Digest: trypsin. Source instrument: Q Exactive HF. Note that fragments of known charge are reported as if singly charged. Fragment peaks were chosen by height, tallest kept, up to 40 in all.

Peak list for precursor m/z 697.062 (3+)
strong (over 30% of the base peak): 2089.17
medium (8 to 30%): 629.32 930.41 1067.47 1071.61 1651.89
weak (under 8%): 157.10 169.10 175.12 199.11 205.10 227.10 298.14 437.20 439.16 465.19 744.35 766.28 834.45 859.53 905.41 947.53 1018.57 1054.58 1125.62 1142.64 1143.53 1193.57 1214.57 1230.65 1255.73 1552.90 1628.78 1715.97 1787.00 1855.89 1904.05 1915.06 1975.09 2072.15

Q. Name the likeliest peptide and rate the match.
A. PALRPAPRPDALPLSYAQR
ID confidence: 0.99

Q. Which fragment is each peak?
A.
m/z 169.10: b2
m/z 175.12: y1
m/z 834.45: y7
m/z 859.53: b8
m/z 947.53: y8
m/z 1018.57: y9
m/z 1054.58: b10-NH3
m/z 1071.61: b10
m/z 1125.62: b11-NH3
m/z 1142.64: b11
m/z 1230.65: y11
m/z 1255.73: b12
m/z 1552.90: b15
m/z 1651.89: y15
m/z 1715.97: b16
m/z 1787.00: b17
m/z 1904.05: y17-NH3
m/z 1915.06: b18
m/z 1975.09: y18-NH3
m/z 2089.17: parent